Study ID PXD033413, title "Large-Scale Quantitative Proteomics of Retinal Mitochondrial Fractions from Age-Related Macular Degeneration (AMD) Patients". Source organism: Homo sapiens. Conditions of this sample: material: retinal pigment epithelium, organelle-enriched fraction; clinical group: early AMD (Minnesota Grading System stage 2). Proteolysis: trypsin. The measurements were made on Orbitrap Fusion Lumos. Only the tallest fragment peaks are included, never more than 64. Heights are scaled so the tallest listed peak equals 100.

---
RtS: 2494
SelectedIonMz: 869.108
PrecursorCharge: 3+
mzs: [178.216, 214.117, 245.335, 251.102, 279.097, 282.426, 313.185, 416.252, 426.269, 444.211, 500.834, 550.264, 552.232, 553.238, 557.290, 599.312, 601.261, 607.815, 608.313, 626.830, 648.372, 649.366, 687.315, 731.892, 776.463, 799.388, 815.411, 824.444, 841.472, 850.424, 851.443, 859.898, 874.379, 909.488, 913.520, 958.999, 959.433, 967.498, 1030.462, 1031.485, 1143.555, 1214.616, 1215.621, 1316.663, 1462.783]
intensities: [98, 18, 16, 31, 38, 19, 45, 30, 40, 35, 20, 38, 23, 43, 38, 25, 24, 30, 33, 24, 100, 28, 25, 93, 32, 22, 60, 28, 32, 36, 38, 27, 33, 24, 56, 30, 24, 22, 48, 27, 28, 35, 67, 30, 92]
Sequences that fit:
- GVLC[+57.0215]DKDGNAIPLSHDHKPYQLK: 90%
Theoretical neutral mass: 2604.3119 Da | Matched intensity: 33% | Protein: Protein phosphatase 1L (PPM1L, Q5SGD2) | Location: 215-237 | Protein's organism: Homo sapiens | Observed mass: 2604.302 Da | Residues whose order the peaks leave open: G1-D7, G8-N9, P12-L13, S14-D16, P19-K23
Explained peaks:
550.264: internal PLSHD
626.830: y10^2
648.372: y5
731.892: y12^2
776.463: y6
909.488: y16^2
913.520: y7
959.433: b9
1030.462: b10
1143.555: b11
1462.783: y12